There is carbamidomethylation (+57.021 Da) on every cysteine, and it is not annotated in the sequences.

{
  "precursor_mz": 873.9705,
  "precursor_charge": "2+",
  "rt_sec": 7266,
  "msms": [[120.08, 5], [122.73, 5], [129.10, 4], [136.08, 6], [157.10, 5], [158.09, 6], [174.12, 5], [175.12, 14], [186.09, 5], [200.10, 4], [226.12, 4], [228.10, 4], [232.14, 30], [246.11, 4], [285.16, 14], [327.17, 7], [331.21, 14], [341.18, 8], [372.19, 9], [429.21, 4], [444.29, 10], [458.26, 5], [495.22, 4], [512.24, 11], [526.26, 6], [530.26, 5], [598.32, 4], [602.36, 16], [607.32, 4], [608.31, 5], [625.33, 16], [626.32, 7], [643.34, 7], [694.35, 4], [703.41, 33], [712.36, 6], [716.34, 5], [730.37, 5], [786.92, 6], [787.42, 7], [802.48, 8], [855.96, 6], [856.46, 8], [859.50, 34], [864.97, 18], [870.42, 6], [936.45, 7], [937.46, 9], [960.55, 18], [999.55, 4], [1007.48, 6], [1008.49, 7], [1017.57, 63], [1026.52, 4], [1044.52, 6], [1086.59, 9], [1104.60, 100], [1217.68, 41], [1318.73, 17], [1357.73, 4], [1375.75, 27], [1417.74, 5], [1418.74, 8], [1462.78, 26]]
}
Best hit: VGQSGTLSGTGVTGTLVGR - secure, 99%
Modified residues: none; Monoisotopic mass: 1745.9272 Da; Share of listed intensity explained: 81%; Observed mass: 1745.926 Da
Peak labels:
m/z 129.10: a2
m/z 157.10: b2
m/z 158.09: y1-NH3
m/z 175.12: y1
m/z 186.09: GQ internal
m/z 228.10: SGT-H2O internal
m/z 232.14: y2
m/z 246.11: SGT internal
m/z 285.16: b3
m/z 331.21: y3
m/z 372.19: b4
m/z 429.21: b5
m/z 444.29: y4
m/z 512.24: b6-H2O
m/z 530.26: b6
m/z 602.36: y6
m/z 625.33: b7-H2O
m/z 643.34: b7
m/z 703.41: y7
m/z 712.36: b8-H2O
m/z 730.37: b8
m/z 786.92: y17-H2O++
m/z 787.42: y17-NH3++
m/z 802.48: y8
m/z 859.50: y9
m/z 864.97: parent-H2O++
m/z 870.42: b10-H2O
m/z 960.55: y10
m/z 999.55: y11-H2O
m/z 1017.57: y11
m/z 1026.52: b12-H2O
m/z 1044.52: b12
m/z 1086.59: y12-H2O
m/z 1104.60: y12
m/z 1217.68: y13
m/z 1318.73: y14
m/z 1357.73: y15-H2O
m/z 1375.75: y15
m/z 1462.78: y16

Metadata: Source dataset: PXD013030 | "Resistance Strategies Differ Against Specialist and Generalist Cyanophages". Sample details: organism: Synechococcus; treatment: cyanophage infection. The digest was prepared with trypsin. Acquisition details: instrument Q Exactive, fragmentation HCD.